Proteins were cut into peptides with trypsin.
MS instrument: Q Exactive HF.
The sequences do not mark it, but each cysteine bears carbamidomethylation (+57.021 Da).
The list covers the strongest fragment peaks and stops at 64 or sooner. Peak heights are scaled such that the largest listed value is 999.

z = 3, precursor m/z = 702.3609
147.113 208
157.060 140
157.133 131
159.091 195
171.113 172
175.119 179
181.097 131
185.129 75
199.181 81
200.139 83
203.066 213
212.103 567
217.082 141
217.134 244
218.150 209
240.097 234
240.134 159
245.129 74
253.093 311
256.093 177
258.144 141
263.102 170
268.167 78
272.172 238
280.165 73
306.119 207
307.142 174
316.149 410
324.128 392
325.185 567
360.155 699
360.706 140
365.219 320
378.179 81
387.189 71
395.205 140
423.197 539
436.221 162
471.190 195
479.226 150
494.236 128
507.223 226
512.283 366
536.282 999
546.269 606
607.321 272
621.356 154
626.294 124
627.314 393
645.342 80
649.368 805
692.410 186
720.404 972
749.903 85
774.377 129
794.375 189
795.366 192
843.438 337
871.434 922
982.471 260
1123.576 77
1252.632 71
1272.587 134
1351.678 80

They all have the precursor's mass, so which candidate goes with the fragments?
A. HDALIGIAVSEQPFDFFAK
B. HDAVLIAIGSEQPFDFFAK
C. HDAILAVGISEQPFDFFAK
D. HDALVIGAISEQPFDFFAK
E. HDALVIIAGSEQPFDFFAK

B, which is HDAVLIAIGSEQPFDFFAK. Ion types: b and y; matched: 13 for A, 18 for B, 12 for C, 13 for D and 14 for E.

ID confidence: very strong
Peak assignments:
536.282,b5+
720.404,b7+
871.434,y7+
649.368,b6+
360.155,int PFD
212.103,b4++
325.185,b6++
423.197,b4+
627.314,y5+
324.128,b3+
512.283,y4+
365.219,y3+
253.093,b2+
982.471,y8-NH3+
217.134,int PF-CO
507.223,int PFDF
218.150,y2+
147.113,y1+
306.119,b3-H2O+
692.410,a7+
171.113,int AV
263.102,int FD
436.221,y7++
240.134,int IGS-H2O
258.144,int IGS
217.082,int SE
360.706,b7++
395.205,a4+
1272.587,y11+
157.133,int IA-CO
774.377,y6+
200.139,y2-H2O+
185.129,int IA
245.129,int PF
387.189,int IGSE